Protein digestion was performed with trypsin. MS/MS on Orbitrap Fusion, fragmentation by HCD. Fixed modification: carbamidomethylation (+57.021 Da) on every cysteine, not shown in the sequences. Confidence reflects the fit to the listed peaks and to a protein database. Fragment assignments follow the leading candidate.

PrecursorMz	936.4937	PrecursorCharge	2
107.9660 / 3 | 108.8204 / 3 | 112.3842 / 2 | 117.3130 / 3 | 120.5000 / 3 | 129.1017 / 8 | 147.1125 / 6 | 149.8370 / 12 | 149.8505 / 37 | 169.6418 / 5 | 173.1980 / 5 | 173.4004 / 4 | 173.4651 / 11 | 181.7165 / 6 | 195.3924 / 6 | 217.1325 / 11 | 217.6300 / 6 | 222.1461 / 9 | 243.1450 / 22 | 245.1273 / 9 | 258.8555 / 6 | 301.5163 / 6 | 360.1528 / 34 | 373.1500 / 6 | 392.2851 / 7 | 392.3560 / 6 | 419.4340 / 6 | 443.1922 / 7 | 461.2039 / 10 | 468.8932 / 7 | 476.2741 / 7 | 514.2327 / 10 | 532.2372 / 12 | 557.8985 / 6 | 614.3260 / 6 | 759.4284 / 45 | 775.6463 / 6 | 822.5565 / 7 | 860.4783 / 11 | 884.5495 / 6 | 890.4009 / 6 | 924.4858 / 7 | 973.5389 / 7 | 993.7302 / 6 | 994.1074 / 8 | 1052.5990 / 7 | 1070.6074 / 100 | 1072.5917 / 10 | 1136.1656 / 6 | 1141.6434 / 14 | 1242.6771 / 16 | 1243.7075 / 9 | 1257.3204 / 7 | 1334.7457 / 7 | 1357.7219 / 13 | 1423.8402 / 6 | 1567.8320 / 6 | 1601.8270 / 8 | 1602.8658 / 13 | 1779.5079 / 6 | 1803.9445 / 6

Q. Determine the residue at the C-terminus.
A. Lysine (K).

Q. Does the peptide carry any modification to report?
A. No, none to report.

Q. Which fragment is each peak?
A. y1 +K 147.11; y4 +TEV 476.27; y7 +PSV 759.43; y8 +T 860.48; y9 +L 973.54; y10 +P 1070.61; y11 +A 1141.64; y12 +T 1242.68; y13 +D 1357.72; y15 +PF 1601.83; y1-H2O 129.10; y10-H2O 1052.60; internal PFD 360.15; internal PFDT 461.20; internal PFDTA 532.24

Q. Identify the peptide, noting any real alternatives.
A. GGGVPFDTAPLTPSVTEVK, probability 99%

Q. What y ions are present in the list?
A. y1, y4, y7, y8, y9, y10, y11, y12, y13 and y15.

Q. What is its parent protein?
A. DNA excision repair protein ERCC-5 (Ercc5, P35689), residues 433 to 451.